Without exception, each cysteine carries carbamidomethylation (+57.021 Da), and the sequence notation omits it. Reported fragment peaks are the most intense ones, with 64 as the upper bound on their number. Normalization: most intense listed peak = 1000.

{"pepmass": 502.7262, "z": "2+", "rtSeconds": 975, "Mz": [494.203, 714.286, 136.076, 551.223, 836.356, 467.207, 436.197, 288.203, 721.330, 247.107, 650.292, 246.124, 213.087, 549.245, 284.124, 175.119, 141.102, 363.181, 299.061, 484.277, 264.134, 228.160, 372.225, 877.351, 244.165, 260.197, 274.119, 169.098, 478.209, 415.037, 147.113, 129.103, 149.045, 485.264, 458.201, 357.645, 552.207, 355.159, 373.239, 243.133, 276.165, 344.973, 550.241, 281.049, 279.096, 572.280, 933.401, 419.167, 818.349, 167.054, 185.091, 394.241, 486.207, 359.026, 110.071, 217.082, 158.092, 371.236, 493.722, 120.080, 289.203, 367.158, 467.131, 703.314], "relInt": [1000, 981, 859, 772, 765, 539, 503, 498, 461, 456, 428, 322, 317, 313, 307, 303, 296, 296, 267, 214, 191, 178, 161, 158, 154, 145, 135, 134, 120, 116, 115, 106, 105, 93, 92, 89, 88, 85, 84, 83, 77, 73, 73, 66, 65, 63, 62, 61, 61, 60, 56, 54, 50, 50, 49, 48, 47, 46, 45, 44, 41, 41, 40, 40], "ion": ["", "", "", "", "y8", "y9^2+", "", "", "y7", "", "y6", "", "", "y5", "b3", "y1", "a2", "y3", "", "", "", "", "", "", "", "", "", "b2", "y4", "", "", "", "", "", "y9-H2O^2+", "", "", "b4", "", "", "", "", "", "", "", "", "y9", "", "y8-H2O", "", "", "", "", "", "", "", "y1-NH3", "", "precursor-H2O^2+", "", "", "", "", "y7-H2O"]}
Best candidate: APDATADMGR (high)
Molecular formula: C39H65N13O16S
Calculated monoisotopic mass: 1003.4393 Da
Share of listed intensity explained: 32%
Backbone bonds with an ion: 8 of 9
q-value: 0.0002
Organism: Equus caballus
Order taken from the database: M8-G9
Probably mixed in: QYYDCTR, 2+, precursor 503.21. Ions: 276.165 -> y2 | 436.197 -> y3 | 551.223 -> y4 | 714.286 -> y5 | 877.351 -> y6

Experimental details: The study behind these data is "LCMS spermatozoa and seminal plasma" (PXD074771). The material is from Equus caballus. The sample: material: seminal plasma. For digestion, trypsin was used. MS/MS on Q Exactive HF, fragmentation by HCD.